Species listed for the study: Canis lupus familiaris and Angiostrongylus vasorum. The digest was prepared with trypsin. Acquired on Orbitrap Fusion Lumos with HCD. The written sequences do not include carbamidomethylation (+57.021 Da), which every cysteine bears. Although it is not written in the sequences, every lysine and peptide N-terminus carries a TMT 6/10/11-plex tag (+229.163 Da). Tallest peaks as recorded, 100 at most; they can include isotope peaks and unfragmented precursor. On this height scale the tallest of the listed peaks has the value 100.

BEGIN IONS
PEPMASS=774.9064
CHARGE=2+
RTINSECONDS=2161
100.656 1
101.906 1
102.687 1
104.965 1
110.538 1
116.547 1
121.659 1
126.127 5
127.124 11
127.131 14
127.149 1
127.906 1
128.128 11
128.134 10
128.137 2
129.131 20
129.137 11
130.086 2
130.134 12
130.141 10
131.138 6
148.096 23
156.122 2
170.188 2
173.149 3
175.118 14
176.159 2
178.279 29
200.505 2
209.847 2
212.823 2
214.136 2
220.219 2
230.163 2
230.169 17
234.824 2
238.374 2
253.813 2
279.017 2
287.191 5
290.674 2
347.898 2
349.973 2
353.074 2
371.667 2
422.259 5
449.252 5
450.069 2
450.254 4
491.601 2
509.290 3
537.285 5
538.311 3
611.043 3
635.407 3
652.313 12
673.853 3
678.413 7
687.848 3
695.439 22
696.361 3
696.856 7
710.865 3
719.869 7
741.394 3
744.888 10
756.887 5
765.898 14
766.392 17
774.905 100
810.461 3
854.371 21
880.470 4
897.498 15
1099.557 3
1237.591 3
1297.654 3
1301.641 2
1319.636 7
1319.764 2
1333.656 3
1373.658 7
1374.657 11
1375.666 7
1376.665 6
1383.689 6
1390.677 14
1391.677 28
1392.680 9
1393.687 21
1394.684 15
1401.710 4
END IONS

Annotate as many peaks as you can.
* 774.905 = precursor++
* 695.439 = y3
* 854.371 = b6
* 129.131 = tag reporter
* 230.169 = tag ion
* 766.392 = precursor-NH3++
* 897.498 = y5
* 127.131 = tag reporter
* 765.898 = precursor-H2O++
* 175.118 = y1
* 652.313 = b4
* 130.134 = tag reporter
* 128.128 = tag reporter
* 129.137 = tag reporter
* 127.124 = tag reporter
* 128.134 = tag reporter
* 130.141 = tag reporter
* 678.413 = y3-NH3
* 131.138 = tag reporter
* 422.259 = a2
* 287.191 = b1
* 449.252 = y5++
* 126.127 = tag reporter
* 537.285 = b3
* 880.470 = y5-NH3
* 509.290 = a3
* 1099.557 = y7
* 810.461 = y4
* 687.848 = b8++
* 128.137 = tag reporter

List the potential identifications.
GYSDSDYKR
Estimated probability: 0.99
Other possibilities: none in contention